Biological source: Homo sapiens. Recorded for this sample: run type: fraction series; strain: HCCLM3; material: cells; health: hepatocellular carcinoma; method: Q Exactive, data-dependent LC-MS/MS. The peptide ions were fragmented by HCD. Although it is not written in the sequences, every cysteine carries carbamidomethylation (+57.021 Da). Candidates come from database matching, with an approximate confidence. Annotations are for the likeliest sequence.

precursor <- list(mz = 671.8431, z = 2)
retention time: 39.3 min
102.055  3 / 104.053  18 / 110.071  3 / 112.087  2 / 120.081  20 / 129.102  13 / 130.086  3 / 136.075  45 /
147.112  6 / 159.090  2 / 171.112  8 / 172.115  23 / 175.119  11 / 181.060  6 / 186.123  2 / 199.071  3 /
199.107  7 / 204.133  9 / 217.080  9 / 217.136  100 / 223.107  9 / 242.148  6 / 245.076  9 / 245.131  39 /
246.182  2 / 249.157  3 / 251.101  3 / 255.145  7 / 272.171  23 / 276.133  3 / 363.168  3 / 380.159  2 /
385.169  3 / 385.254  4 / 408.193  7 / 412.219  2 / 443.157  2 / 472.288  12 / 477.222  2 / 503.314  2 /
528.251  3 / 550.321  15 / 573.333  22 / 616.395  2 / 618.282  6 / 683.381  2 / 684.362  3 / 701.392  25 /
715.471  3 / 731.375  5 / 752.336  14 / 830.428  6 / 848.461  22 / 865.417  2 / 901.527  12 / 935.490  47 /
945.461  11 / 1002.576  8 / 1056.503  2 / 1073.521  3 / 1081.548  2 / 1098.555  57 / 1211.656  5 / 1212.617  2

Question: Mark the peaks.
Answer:
immonium M	104.053
immonium R-NH3	112.087
immonium F	120.081
immonium Y	136.075
y1	175.119
a2	217.136
int(YS-CO)	223.107
b2	245.131
int(YS)	251.101
y2-NH3	255.145
y2	272.171
int(FQ)	276.133
y3	385.254
b3	408.193
y4	472.288
y5	573.333
y6-H2O	683.381
y6-NH3	684.362
y6	701.392
b6-H2O	752.336
y7	848.461
y8	935.490
y9	1098.555

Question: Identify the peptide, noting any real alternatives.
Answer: MLYSFQTSLPR, very strong, 99%